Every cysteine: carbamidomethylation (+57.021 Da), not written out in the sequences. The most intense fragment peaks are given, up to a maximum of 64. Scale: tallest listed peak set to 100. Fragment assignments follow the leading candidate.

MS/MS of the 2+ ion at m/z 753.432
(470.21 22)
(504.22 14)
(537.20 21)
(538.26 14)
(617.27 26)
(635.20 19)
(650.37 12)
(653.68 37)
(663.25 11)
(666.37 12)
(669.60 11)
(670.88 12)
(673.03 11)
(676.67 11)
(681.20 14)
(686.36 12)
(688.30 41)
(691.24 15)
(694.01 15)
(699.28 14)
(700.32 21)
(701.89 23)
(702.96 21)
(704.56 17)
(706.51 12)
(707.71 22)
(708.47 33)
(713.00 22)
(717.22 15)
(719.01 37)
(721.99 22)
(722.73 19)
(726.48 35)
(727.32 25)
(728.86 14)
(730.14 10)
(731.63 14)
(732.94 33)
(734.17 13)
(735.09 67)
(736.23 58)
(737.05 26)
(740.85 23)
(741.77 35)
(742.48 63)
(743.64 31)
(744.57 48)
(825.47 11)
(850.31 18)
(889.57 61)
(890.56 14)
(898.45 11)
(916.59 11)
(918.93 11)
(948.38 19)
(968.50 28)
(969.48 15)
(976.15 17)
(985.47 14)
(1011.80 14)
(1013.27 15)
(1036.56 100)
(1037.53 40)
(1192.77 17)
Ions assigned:
ion	m/z
y8	1036.56
y6	742.48
y7	889.57
prec-H2O 2+	744.57
y8 M+1	1037.53
y11 2+	653.68
y6 M+1	743.64
b6	617.27
b5	470.21
y10	1192.77
y7 M+1	890.56
Leading candidate: AEIGVFFPMIILR 0.90
Formula: C73H116N16O16S
Theoretical neutral mass: 1504.8476 Da
Matched intensity: 30%
Cleavages seen: 5 of 12

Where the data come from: Cleavage enzyme: trypsin. The fragments were produced by CID. Low-resolution MS/MS; allow 0.5 m/z on fragment masses.